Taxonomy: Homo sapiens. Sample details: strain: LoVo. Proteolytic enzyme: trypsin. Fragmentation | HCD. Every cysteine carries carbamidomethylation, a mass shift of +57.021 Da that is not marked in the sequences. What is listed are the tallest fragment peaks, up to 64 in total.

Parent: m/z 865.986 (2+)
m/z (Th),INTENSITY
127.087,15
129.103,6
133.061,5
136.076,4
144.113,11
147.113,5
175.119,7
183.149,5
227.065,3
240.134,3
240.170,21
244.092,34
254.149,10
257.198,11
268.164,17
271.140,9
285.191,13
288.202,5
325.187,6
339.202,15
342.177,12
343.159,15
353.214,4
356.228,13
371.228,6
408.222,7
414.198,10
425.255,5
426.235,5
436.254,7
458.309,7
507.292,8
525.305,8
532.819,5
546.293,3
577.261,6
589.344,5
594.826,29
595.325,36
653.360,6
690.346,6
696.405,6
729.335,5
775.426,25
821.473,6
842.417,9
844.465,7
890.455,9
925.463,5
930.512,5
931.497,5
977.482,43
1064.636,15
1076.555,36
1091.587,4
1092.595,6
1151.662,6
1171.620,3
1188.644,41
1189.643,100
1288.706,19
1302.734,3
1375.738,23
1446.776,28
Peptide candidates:
#1 (carb)-KLASVLVSDWMAVIR 0.98
PTMs: carbamylation on the N-terminus | Elemental formula: C78H131N21O21S | Calculated monoisotopic mass: 1729.9549 Da | Intensity explained: 55% | Backbone bonds with an ion: 12 of 14 | Precursor neutral mass: 1729.957 Da | Stretches of unproven order: K1-L2, A12-V13
Ions assigned: 1189.64 -> y10 | 977.48 -> y8 | 1076.56 -> y9 | 595.33 -> y10++ | 1446.78 -> y13 | 775.43 -> y6 | 1375.74 -> y12 | 1288.71 -> y11 | 268.16 -> b2-NH3 | 339.20 -> b3-NH3 | 356.23 -> b3 | 285.19 -> b2 | 257.20 -> a2 | 144.11 -> a1 | 890.46 -> y7 | 525.31 -> b5-NH3 | 458.31 -> y4 | 175.12 -> y1 | 371.23 -> internal-LASV | 288.20 -> y2 | 589.34 -> y5 | 426.24 -> b4-NH3 | 425.26 -> b4-H2O | 1171.62 -> y10-H2O